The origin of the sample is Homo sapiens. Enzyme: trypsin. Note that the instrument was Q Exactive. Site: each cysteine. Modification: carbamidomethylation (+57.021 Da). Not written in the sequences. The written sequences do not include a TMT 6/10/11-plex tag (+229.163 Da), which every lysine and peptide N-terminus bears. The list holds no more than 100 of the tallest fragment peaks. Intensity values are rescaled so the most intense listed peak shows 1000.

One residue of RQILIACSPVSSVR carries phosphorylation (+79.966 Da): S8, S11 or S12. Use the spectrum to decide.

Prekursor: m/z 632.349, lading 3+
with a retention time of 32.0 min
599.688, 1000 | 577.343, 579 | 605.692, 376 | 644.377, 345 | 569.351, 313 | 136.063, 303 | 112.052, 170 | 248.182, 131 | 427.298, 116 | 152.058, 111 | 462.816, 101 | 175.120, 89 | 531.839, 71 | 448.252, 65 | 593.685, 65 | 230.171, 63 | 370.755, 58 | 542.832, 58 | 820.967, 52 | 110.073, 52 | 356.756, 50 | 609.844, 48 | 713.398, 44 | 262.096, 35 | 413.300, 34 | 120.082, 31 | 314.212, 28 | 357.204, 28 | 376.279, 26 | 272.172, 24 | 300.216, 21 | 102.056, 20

A modification at S8 accounts for y4 at 448.252 and y6 at 644.377, whereas one at S11 does not. It is S8, and not S12, that fits y4 at 448.252 and y6 at 644.377. The location is S8: RQILIACS(+79.97)PVSSVR.

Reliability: very strong, 99%
What each peak is:
175.120 → y1
230.171 → cleaved tag
314.212 → b3++
357.204 → y7-H3PO4++
370.755 → b4++
427.298 → b5++
448.252 → y4
462.816 → b6++
542.832 → b7++
577.343 → b8-H3PO4++
599.688 → parent-H3PO4+++
644.377 → y6
713.398 → y7-H3PO4